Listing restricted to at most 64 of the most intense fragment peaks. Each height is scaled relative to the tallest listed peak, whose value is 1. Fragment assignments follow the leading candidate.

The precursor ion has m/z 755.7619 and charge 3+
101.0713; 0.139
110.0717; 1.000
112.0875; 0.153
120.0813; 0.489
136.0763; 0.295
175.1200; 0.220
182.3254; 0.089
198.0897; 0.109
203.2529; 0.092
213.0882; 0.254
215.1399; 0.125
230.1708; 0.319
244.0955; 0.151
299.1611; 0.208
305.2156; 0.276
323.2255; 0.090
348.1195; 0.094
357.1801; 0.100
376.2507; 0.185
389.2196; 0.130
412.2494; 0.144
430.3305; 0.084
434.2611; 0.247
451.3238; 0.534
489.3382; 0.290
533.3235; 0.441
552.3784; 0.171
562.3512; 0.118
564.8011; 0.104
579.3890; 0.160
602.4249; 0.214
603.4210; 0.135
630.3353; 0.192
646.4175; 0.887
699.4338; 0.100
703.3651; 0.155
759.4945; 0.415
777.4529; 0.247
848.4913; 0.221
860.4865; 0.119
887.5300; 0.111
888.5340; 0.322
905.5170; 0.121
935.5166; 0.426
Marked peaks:
175.1200  y1
777.4529  y7
389.2196  y7 2+
848.4913  y8
935.5166  y9
434.2611  b1
533.3235  b2
646.4175  b3
759.4945  b4
888.5340  b5
357.1801  int(LEN)
112.0875  immonium R-NH3
305.2156  whole tag
Rank 1: (tmtpro)-EVLLENTNLSATTSLSLR
P(correct): 99%
Modified residues: a TMTpro tag on the N-terminus | Calculated monoisotopic mass: 2264.2548 Da | Error: +4.0 ppm | Explained intensity: 39% | Cleavages seen: 9 of 17

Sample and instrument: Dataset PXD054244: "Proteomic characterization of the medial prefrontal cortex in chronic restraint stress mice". Sample origin: Mus musculus. Experimental condition: material: medial prefrontal cortex. Digestion protease: trypsin. The measurements were made on Orbitrap Fusion Lumos.